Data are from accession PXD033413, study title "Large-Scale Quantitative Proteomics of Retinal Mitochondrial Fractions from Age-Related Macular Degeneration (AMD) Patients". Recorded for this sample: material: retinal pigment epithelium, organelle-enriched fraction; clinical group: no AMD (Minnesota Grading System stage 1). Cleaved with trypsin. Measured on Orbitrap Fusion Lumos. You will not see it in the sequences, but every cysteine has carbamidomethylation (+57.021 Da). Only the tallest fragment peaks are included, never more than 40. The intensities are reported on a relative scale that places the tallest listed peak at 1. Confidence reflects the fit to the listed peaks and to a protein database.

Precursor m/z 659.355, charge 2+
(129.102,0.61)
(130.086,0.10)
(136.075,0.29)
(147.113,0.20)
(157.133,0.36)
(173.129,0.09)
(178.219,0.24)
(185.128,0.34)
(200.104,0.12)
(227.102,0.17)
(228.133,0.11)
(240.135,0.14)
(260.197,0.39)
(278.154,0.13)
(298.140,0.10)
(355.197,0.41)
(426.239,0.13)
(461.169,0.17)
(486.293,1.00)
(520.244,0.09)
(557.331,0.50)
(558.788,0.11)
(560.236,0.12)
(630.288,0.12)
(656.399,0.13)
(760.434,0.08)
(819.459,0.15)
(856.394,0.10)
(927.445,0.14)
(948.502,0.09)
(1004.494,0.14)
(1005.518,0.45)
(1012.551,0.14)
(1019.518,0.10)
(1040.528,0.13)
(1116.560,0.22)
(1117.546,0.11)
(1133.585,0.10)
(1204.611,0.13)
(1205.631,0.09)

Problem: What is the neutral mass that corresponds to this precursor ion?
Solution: By the relation M = (m/z − 1.00728) × 2, M is 1316.695 Da.

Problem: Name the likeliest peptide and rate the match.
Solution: LAQGEYVAPEKI, very high, 99%

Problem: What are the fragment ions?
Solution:
260.197	y2
486.293	y4
557.331	y5
656.399	y6
819.459	y7
948.502	y8
1005.518	y9
1133.585	y10
1204.611	y11
185.128	b2
1116.560	y10-NH3
558.788	y10-NH3(2+)
157.133	a2
200.104	int AQ
227.102	int PE
298.140	int APE
355.197	int PEK
136.075	Y immonium

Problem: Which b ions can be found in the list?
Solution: b2.

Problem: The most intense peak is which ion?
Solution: What appears at m/z 486.293 is y4, namely the last 4 residues (PEKI), charge 1+.